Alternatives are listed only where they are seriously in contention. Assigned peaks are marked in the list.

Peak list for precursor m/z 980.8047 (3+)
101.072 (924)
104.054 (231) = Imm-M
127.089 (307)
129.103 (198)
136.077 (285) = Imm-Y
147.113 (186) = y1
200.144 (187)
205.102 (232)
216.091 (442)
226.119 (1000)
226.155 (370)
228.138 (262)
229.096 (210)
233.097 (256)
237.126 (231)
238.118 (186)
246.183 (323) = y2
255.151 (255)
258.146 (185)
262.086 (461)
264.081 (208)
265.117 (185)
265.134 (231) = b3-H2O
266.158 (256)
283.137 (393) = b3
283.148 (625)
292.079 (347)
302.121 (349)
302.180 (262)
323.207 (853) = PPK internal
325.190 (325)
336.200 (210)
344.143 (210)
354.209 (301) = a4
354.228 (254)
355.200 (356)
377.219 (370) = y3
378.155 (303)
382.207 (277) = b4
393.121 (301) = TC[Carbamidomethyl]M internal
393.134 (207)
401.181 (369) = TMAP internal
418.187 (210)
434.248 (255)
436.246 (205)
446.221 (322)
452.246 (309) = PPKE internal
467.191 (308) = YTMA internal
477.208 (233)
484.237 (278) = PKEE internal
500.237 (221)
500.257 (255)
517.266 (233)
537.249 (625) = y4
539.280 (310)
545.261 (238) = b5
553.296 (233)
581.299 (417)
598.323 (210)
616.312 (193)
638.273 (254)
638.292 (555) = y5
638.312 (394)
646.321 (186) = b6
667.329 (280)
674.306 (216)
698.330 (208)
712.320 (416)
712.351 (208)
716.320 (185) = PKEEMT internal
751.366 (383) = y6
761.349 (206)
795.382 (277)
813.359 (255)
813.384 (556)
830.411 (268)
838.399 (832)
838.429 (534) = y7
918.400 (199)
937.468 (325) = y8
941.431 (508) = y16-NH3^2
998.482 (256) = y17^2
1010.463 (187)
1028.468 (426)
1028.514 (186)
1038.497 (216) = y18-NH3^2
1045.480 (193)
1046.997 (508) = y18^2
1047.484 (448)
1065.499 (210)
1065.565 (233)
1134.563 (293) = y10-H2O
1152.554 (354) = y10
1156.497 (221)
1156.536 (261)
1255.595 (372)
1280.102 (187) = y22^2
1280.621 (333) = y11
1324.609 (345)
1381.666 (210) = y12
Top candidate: GPQVYTMAPPKEEMTQSQVSITC[Carbamidomethyl]MVK
ID confidence: 0.99
Competing matches: none found
Monoisotopic mass: 2939.3901 Da; Mass error: +0.7 ppm; Intensity explained: 34%; Backbone bonds with an ion: 17 of 25; Observed mass: 2939.392 Da

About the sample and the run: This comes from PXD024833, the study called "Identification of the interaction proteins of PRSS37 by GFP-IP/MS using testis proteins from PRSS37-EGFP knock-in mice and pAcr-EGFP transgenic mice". Species of origin: Mus musculus. Recorded for this sample: material: testis; genotype: PRSS37-EGFP knock-in heterozygous; extract: anti-GFP immunoprecipitation. Proteins were proteolysed with trypsin. The data come from TripleTOF 5600.